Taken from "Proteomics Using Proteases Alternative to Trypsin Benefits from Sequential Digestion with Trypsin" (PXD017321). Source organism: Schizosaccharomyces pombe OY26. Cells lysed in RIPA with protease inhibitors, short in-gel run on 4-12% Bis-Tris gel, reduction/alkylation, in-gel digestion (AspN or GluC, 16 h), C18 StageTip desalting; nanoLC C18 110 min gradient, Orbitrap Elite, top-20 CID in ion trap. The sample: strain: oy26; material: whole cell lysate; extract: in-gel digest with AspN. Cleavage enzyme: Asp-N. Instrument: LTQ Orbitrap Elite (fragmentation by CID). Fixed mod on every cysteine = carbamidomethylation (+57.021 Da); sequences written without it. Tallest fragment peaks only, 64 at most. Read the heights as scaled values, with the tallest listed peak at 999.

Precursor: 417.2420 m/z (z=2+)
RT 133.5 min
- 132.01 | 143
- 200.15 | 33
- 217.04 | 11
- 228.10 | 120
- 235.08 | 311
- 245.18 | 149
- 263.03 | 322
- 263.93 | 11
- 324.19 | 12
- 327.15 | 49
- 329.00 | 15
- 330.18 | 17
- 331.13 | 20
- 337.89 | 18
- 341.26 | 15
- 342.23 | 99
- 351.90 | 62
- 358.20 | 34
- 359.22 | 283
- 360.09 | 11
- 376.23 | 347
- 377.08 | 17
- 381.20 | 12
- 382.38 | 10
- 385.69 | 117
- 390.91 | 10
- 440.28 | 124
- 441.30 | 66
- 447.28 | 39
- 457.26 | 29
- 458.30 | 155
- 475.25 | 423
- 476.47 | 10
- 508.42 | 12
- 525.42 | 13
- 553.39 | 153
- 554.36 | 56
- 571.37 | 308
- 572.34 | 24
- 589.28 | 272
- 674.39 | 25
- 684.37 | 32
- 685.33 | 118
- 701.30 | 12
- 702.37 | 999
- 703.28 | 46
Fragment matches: 702.37 b6 | 475.25 b4 | 571.37 y5 | 359.22 y3 | 589.28 b5 | 458.30 y4 | 245.18 y2 | 440.28 y4-18 | 685.33 b6-17 | 554.36 y5-17 | 684.37 b6-18
Best candidate: DFLVNLI
Confidence in the match: 0.99
Modifications: none | Chemical formula: C40H64N8O11 | Monoisotopic mass: 832.4695 Da | Precursor error: -0.0 ppm | From protein: Elongation factor 2 (eft201, O14460) | Species: Schizosaccharomyces pombe | Measured neutral mass: 832.469 Da | Order not shown by the fragments: D1-F2